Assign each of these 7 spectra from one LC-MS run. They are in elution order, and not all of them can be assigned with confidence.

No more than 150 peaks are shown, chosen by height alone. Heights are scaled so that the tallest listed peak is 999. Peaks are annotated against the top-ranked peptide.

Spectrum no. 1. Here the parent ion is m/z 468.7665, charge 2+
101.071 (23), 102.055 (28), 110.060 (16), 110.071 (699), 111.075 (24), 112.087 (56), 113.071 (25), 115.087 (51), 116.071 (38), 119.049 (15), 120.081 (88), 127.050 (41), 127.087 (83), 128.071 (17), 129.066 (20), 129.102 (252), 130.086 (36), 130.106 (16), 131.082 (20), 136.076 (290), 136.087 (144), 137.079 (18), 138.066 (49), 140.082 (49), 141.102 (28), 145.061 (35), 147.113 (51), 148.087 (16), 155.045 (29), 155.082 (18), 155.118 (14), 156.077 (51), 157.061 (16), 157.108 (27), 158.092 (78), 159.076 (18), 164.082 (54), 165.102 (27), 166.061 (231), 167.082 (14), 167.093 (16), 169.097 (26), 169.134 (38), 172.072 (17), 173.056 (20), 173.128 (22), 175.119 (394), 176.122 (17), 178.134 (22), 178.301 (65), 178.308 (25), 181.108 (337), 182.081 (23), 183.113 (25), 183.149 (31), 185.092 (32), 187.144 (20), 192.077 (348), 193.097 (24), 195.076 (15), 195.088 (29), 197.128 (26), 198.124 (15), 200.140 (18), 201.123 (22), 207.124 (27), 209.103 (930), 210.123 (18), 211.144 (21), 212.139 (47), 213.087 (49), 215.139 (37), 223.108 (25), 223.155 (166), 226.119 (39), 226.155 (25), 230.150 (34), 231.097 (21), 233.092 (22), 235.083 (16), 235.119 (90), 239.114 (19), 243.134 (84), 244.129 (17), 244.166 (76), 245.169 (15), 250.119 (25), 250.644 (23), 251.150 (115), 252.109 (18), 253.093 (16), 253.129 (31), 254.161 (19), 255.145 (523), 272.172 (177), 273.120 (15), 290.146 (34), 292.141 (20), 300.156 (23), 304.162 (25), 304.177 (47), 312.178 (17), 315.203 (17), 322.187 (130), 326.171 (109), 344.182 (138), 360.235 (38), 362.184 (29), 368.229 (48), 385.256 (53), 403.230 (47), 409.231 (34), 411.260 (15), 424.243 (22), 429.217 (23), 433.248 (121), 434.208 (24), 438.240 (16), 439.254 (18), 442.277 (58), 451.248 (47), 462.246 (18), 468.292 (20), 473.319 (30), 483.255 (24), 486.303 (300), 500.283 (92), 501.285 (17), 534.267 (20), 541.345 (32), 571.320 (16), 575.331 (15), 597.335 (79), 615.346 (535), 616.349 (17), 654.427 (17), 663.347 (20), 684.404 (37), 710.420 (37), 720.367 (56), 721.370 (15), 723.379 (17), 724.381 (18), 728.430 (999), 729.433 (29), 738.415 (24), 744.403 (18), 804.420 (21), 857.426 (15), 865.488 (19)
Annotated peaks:
175.119,y1
272.172,y2
385.256,y3
486.303,y4
615.346,y5
728.430,y6
865.488,y7
433.248,y7²⁺
209.103,b2
322.187,b3
226.119,b4²⁺
157.108,y1-H2O
158.092,y1-NH3
254.161,y2-H2O
255.145,y2-NH3
368.229,y3-NH3
468.292,y4-H2O
597.335,y5-H2O
710.420,y6-H2O
424.243,y7-H2O²⁺
304.177,b3-H2O
534.267,b5-H2O
744.403,b7-H2O
181.108,a2
183.149,LP-CO internal
187.144,TL-CO internal
197.128,TL-H2O internal
211.144,LP internal
213.087,ET-H2O internal
215.139,TL internal
223.155,HL-CO internal
231.097,ET internal
243.134,LE internal
251.150,HL internal
326.171,LET-H2O internal
344.182,LET internal
102.055,immonium E
110.071,immonium H
112.087,immonium R-NH3
111.075,immonium H iso1
176.122,y1 iso1
616.349,y5 iso1
729.433,y6 iso1
Interpretation: AHLETLPR (99%)
Precursor mass error: -0.4 ppm | Cleavage: one end was not made by the enzyme | Order taken from the database: none

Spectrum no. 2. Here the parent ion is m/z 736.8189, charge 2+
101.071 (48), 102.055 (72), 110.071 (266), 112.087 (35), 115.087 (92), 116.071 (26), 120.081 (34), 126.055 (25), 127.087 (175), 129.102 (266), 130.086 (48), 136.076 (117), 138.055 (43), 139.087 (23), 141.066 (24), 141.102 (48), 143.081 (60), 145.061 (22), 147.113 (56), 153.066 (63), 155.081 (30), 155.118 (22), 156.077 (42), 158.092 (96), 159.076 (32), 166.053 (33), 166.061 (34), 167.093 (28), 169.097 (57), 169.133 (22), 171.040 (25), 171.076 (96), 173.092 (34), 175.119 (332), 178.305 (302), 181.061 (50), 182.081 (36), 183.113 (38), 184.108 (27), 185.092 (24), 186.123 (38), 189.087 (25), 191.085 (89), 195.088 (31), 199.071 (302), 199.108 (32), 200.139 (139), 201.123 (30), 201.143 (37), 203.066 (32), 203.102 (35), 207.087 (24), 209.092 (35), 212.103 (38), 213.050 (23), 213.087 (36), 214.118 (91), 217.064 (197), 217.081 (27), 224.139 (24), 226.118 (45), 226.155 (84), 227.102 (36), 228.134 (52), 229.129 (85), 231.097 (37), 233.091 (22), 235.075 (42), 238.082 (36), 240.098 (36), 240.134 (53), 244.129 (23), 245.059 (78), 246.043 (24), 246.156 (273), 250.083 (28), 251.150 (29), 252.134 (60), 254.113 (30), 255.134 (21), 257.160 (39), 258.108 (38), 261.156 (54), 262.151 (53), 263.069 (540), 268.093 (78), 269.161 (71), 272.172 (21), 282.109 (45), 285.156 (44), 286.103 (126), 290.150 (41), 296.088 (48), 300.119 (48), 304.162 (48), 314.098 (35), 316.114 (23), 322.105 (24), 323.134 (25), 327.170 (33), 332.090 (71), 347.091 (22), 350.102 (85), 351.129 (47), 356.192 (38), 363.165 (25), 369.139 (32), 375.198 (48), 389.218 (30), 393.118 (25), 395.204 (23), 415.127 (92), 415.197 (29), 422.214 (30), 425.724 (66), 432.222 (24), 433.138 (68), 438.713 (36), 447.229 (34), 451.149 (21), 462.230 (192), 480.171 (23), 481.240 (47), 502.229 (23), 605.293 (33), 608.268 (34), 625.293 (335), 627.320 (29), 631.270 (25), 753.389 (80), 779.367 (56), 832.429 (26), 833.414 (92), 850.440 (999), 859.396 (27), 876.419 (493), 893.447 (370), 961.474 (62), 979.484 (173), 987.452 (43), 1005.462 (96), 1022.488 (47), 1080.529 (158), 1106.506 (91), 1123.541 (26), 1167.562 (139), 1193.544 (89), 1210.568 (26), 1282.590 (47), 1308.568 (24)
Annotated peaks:
175.119,y1
246.156,y2
375.198,y3
462.230,y4
625.293,y5
893.447,y7
447.229,y7²⁺
1022.488,y8
1123.541,y9
1210.568,y10
263.069,b2
350.102,b3
451.149,b4
158.092,y1-NH3
229.129,y2-NH3
608.268,y5-NH3
779.367,y6-NH3
876.419,y7-NH3
438.713,y7-NH3²⁺
1005.462,y8-NH3
1106.506,y9-NH3
1193.544,y10-NH3
1308.568,y11-NH3
199.071,b2-CH4SO
245.059,b2-H2O
286.103,b3-CH4SO
332.090,b3-H2O
433.138,b4-H2O
235.075,a2
322.105,a3
432.222,PK(+43.01)Y internal
102.055,immonium E
112.087,immonium R-NH3
136.076,immonium Y
Interpretation: M(+15.99)DSTEPK(+43.01)YSEAR (75%)

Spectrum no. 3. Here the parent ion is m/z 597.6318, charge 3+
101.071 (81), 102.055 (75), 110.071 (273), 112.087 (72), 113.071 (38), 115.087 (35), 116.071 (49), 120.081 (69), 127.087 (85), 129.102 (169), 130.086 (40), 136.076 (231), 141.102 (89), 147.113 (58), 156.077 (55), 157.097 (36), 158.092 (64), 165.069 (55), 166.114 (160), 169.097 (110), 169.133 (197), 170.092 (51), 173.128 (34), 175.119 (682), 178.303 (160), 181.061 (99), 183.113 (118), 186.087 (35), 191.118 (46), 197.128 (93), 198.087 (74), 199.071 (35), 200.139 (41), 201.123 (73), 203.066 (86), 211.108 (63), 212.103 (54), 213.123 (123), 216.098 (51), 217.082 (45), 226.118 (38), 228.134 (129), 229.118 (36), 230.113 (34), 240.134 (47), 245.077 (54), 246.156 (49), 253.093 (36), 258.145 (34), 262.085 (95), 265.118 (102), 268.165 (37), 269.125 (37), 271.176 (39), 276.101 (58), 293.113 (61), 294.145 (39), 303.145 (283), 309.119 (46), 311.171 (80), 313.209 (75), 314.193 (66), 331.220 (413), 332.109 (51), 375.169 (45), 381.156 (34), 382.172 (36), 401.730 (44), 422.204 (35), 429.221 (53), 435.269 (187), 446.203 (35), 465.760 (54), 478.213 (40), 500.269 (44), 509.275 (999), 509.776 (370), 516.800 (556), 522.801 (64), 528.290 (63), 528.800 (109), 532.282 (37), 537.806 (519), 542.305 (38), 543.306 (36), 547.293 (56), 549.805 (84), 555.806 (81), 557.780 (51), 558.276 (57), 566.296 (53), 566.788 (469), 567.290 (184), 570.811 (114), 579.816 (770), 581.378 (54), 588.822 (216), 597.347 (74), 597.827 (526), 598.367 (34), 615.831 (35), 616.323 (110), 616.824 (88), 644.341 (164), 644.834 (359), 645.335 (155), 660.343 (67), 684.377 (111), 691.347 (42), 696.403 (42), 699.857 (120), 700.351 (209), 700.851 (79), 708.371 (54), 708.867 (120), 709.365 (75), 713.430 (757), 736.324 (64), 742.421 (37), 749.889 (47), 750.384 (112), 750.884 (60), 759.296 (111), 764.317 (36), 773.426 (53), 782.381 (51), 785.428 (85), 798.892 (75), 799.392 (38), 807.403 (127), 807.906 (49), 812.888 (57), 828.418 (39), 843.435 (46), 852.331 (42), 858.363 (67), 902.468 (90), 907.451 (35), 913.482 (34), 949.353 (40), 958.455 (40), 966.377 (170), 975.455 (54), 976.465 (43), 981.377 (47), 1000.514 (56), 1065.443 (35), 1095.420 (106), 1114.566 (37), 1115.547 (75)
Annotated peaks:
175.119,y1
331.220,y2
166.114,y2²⁺
401.730,y7²⁺
465.760,y8²⁺
509.275,y9²⁺
566.788,y10²⁺
616.323,y11²⁺
644.834,y12²⁺
708.867,y13²⁺
782.381,y14²⁺
228.134,b2
375.169,b3
158.092,y1-NH3
313.209,y2-H2O
314.193,y2-NH3
429.221,y3-NH3
528.290,y4-NH3
684.377,y6-NH3
785.428,y7-NH3
913.482,y8-NH3
1000.514,y9-NH3
500.269,y9-H2O²⁺
1114.566,y10-H2O
1115.547,y10-NH3
557.780,y10-H2O²⁺
558.276,y10-NH3²⁺
699.857,y13-H2O²⁺
700.351,y13-NH3²⁺
750.384,y14-CH4SO²⁺
211.108,b2-NH3
311.171,b3-CH4SO
200.139,a2
240.134,TGV-H2O internal
258.145,TGV internal
101.071,immonium Q
112.087,immonium R-NH3
509.776,y9²⁺ iso1
567.290,y10²⁺ iso1
616.824,y11²⁺ iso1
645.335,y12²⁺ iso1
700.851,y13-NH3²⁺ iso1
709.365,y13²⁺ iso1
750.884,y14-CH4SO²⁺ iso1
Interpretation: INM(+15.99)QGVN(+0.98)SQTGVVDRR (99%)
Precursor mass error: -0.3 ppm | Species: Scylla paramamosain | Order taken from the database: I1-N2, T10-D14

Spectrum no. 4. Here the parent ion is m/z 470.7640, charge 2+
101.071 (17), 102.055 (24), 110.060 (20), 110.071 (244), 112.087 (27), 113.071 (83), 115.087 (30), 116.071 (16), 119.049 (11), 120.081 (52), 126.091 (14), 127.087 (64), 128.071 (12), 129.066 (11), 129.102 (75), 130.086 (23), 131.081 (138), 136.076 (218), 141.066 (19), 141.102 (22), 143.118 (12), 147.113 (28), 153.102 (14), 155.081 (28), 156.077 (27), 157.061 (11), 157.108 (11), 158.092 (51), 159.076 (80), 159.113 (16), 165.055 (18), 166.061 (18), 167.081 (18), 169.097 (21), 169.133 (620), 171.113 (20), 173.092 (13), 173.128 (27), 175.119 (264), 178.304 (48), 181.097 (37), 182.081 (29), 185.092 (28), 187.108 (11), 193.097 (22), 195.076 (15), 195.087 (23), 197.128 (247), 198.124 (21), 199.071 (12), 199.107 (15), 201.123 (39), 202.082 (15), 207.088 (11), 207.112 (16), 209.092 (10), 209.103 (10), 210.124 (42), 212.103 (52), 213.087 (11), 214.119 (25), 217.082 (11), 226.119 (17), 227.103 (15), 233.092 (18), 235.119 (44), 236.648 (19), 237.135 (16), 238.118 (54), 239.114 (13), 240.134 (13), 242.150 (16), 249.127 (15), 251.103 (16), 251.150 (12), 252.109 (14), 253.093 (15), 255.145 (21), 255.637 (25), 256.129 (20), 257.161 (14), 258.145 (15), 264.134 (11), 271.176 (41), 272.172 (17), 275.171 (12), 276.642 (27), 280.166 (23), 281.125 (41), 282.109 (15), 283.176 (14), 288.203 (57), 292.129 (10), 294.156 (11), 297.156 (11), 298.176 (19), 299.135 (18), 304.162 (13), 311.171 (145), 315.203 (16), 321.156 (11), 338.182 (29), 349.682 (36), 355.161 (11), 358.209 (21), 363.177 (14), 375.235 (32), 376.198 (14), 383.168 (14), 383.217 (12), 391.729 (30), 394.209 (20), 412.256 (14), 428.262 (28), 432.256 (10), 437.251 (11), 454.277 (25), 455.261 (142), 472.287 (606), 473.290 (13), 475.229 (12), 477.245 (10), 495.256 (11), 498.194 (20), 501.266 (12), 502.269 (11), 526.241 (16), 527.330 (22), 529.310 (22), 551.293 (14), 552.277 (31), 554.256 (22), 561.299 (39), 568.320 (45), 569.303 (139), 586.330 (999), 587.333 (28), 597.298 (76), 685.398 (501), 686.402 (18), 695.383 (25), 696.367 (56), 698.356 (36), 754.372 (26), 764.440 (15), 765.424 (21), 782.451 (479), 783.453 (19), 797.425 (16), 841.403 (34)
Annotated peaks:
175.119,y1
288.203,y2
375.235,y3
236.648,y4²⁺
586.330,y5
685.398,y6
782.451,y7
391.729,y7²⁺
159.076,b2
256.129,b3
157.108,y1-H2O
158.092,y1-NH3
271.176,y2-NH3
358.209,y3-NH3
454.277,y4-H2O
455.261,y4-NH3
568.320,y5-H2O
569.303,y5-NH3
764.440,y7-H2O
765.424,y7-NH3
383.217,y7-NH3²⁺
141.066,b2-H2O
238.118,b3-H2O
131.081,a2
167.081,PS-H2O internal
169.133,PV-CO internal
171.113,TP-CO internal
173.128,SI-CO internal
181.097,TP-H2O internal
185.092,PS internal
197.128,PV internal
199.107,TP internal
201.123,SI internal
212.103,NP internal
214.119,VN internal
280.166,TPV-H2O internal
281.125,NPS-H2O internal
298.176,TPV internal
299.135,NPS internal
311.171,PVN internal
495.256,PVNPS internal
112.087,immonium R-NH3
587.333,y5 iso1
686.402,y6 iso1
783.453,y7 iso1
Interpretation: GTPVNPSIR (99%)
Precursor mass error: -0.4 ppm | Species: Scylla paramamosain | Cleavage: one end was not made by the enzyme | Order taken from the database: G1-T2

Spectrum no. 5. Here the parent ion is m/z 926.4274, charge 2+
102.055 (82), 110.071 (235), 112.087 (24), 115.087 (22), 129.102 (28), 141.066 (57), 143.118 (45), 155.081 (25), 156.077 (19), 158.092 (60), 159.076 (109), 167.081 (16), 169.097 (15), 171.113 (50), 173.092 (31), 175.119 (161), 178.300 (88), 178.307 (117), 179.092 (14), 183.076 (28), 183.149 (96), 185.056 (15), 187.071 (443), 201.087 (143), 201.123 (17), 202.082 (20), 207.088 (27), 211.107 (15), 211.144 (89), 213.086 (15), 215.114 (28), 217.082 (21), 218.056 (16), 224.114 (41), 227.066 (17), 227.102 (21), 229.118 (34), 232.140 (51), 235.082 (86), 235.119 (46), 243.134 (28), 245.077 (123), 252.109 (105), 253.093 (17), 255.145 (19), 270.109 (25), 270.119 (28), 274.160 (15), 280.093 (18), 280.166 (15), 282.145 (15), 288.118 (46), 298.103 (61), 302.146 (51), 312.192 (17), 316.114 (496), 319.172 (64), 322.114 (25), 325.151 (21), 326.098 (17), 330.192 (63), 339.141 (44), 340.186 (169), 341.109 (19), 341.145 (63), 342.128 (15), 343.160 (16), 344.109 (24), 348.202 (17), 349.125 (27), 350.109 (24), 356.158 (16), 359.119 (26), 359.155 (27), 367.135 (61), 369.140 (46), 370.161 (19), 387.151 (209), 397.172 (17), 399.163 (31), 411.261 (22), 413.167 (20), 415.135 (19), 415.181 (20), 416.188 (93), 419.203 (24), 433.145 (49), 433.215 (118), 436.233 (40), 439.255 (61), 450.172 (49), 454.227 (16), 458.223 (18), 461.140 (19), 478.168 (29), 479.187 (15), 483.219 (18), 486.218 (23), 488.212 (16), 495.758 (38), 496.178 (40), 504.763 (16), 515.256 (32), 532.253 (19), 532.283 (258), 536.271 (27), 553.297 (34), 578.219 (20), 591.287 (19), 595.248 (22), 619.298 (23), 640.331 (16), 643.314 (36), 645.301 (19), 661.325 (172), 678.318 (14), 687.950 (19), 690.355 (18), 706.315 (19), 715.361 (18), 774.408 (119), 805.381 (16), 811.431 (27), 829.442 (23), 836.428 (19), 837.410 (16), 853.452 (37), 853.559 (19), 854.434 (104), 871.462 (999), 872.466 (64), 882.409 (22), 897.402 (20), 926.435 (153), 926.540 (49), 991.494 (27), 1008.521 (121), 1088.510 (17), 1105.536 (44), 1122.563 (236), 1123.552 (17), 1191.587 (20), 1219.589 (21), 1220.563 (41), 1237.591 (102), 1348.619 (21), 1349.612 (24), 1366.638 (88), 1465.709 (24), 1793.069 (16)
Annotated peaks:
175.119,y1
232.140,y2
319.172,y3
433.215,y4
532.283,y5
661.325,y6
774.408,y7
871.462,y8
436.233,y8²⁺
1008.521,y9
504.763,y9²⁺
1122.563,y10
1237.591,y11
619.298,y11²⁺
1366.638,y12
1465.709,y13
187.071,b2
316.114,b3
387.151,b4
486.218,b5
158.092,y1-NH3
215.114,y2-NH3
302.146,y3-NH3
416.188,y4-NH3
515.256,y5-NH3
643.314,y6-H2O
853.452,y8-H2O
854.434,y8-NH3
991.494,y9-NH3
495.758,y9-H2O²⁺
1105.536,y10-NH3
1219.589,y11-H2O
1220.563,y11-NH3
1348.619,y12-H2O
1349.612,y12-NH3
298.103,b3-H2O
369.140,b4-H2O
159.076,a2
288.118,a3
359.155,a4
458.223,a5
143.118,AV-CO internal
171.113,AV internal
173.092,EA-CO internal
183.076,EA-H2O internal
183.149,PL-CO internal
201.087,EA internal
201.123,VE-CO internal
202.082,NS internal
211.107,VE-H2O internal
211.144,PL internal
217.082,DE-CO internal
224.114,NH-CO internal
227.066,DE-H2O internal
229.118,VE internal
235.119,HP internal
243.134,LE internal
245.077,DE internal
252.109,NH internal
325.151,EVN-H2O internal
340.186,PLE internal
341.109,EN(+0.98)N-H2O internal
343.160,EVN internal
348.202,HPL internal
359.119,EN(+0.98)N internal
367.135,N(+0.98)NH internal
415.181,DEAV internal
439.255,PLEV internal
496.178,EN(+0.98)NH internal
553.297,PLEVN internal
640.331,PLEVNS internal
102.055,immonium E
110.071,immonium H
112.087,immonium R-NH3
872.466,y8 iso1
Interpretation: ADEAVEN(+0.98)NHPLEVNSGR (98%)
Precursor mass error: +0.4 ppm | Order taken from the database: A1-D2

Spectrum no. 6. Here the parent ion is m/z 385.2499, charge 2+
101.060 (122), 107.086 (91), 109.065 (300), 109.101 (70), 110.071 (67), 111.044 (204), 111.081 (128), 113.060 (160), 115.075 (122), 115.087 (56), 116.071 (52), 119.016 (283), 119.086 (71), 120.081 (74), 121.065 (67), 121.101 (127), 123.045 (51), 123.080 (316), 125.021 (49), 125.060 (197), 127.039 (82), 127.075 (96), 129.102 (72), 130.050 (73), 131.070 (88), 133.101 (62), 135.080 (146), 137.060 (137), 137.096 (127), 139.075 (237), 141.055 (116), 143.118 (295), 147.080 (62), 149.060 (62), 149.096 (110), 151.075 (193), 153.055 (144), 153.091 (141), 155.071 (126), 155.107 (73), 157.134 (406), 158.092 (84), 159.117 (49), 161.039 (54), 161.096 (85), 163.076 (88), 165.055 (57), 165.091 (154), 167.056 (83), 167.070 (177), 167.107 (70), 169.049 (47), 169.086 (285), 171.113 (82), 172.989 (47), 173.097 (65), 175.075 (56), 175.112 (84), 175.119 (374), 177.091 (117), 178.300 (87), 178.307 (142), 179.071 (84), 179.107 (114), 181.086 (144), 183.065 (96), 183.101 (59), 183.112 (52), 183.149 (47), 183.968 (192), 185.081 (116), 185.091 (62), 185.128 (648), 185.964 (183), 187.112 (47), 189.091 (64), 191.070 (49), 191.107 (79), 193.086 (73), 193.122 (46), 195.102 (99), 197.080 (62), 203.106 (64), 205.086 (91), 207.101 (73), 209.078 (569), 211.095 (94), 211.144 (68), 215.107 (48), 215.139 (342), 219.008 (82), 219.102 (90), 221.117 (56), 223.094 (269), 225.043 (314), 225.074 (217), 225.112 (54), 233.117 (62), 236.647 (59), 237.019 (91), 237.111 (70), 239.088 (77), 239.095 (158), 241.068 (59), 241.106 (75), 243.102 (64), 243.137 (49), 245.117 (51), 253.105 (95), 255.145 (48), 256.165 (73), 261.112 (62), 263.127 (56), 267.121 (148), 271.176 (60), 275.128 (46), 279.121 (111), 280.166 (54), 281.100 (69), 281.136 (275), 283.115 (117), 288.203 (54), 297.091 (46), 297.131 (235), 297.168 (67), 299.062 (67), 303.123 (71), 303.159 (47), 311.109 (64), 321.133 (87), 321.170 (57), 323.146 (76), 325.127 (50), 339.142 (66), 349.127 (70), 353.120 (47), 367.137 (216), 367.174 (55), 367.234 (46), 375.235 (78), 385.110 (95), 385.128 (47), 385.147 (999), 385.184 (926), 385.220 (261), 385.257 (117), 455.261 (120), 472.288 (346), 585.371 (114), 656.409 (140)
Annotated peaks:
175.119,y1
288.203,y2
375.235,y3
472.288,y4
236.647,y4²⁺
585.371,y5
656.409,y6
185.128,b2
158.092,y1-NH3
271.176,y2-NH3
455.261,y4-NH3
157.134,a2
Interpretation: IALPSLR (98%)
Precursor mass error: -0.7 ppm | Cleavage: one end was not made by the enzyme | Order taken from the database: none

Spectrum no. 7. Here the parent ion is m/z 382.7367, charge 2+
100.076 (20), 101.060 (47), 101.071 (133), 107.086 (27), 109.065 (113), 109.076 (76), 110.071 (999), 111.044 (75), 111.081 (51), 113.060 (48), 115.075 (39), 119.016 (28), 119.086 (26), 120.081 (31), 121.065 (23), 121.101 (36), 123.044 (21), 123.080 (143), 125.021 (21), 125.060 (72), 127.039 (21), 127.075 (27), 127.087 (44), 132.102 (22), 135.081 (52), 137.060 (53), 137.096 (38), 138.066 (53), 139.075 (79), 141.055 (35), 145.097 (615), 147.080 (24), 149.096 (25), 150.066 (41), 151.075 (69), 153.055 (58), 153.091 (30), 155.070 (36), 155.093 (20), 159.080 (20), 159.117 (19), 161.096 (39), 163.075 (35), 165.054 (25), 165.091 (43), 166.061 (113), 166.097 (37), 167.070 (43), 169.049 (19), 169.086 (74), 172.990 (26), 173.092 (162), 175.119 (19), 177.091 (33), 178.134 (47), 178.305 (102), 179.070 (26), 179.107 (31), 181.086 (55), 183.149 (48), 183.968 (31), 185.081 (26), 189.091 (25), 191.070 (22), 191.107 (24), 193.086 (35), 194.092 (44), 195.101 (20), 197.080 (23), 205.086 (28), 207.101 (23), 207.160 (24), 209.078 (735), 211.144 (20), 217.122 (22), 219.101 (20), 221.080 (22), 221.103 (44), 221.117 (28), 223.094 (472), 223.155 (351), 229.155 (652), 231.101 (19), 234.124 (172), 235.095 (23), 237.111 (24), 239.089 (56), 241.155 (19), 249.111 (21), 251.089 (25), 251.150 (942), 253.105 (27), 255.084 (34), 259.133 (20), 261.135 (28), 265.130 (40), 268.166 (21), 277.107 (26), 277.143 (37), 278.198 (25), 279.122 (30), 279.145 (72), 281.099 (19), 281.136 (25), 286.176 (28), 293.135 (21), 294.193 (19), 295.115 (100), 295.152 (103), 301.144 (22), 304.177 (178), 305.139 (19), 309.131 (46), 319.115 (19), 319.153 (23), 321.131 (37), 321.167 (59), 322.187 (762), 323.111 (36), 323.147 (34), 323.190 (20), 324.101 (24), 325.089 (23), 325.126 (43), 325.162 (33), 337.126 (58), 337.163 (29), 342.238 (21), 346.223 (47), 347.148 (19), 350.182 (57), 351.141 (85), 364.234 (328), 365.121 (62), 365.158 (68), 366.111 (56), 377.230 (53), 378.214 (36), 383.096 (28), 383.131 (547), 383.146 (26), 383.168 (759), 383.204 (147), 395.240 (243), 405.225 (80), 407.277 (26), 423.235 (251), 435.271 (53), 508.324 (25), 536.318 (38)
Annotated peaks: no ion series assigned
Interpretation: unknown

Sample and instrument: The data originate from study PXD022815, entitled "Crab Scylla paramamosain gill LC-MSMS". Source organism: Scylla paramamosain. Label-free proteomics of mud crab gills to study responses to low (5 ppt) and high (33 ppt) salinity compared with 25 ppt control, after 6 hours and 10 days of exposure. Three individuals per group were sampled. The proteins were cleaved with trypsin. Peptides were fragmented with HCD and the spectra were recorded on Orbitrap Fusion Lumos.